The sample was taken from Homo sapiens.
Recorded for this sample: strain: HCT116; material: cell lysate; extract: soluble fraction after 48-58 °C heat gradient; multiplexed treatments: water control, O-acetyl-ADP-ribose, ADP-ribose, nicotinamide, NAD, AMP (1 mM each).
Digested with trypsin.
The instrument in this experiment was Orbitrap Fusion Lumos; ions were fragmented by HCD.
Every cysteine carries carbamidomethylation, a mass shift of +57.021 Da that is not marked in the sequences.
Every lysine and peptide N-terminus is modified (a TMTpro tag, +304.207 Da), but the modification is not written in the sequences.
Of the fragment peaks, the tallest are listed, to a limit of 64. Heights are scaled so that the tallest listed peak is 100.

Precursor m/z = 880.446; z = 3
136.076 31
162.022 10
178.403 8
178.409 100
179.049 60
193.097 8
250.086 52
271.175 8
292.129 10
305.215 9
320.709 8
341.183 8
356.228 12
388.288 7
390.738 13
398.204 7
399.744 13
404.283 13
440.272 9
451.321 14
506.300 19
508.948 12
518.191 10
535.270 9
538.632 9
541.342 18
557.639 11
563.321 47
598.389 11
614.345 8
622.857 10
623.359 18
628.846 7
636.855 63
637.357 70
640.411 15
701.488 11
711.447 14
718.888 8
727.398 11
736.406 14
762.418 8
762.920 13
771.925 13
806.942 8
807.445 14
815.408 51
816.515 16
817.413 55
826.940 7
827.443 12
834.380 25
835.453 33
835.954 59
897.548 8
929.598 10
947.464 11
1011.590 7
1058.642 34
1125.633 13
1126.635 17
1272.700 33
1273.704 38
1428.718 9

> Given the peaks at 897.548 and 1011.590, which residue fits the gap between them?
Difference 114.042, in line with asparagine (N) (residue mass 114.043).

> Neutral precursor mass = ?
2638.316 Da, the result of (m/z minus 1.00728) times 3.

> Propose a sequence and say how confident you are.
VHVASVNNFPTAAGLASSAAGYAC (0.99)

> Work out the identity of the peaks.
136.076 is Y immonium | 179.049 is y1 | 250.086 is y2 | 271.175 is b2²⁺ | 292.129 is int. AGY | 305.215 is intact tag | 320.709 is b3²⁺ | 341.183 is int. PTAA | 356.228 is b4²⁺ | 390.738 is b5-H2O²⁺ | 398.204 is int. PTAAG | 399.744 is b5²⁺ | 404.283 is b1 | 440.272 is b6-H2O²⁺ | 506.300 is b7²⁺ | 541.342 is b2 | 563.321 is b8²⁺ | 636.855 is b9²⁺ | 637.357 is b9²⁺ M+1 | 640.411 is b3 | 711.447 is b4 | 727.398 is b11-NH3²⁺ | 762.418 is b12-H2O²⁺ | 762.920 is b12-H2O²⁺ M+1 | 806.942 is b13²⁺ | 807.445 is b13²⁺ M+1 | 826.940 is b14-NH3²⁺ | 827.443 is b14-NH3²⁺ M+1 | 835.453 is b14²⁺ | 835.954 is b14²⁺ M+1 | 897.548 is b6 | 1011.590 is b7 | 1125.633 is b8 | 1126.635 is b8 M+1 | 1272.700 is b9 | 1273.704 is b9 M+1

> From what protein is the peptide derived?
Diphosphomevalonate decarboxylase (MVD, P53602), residues 110 to 133.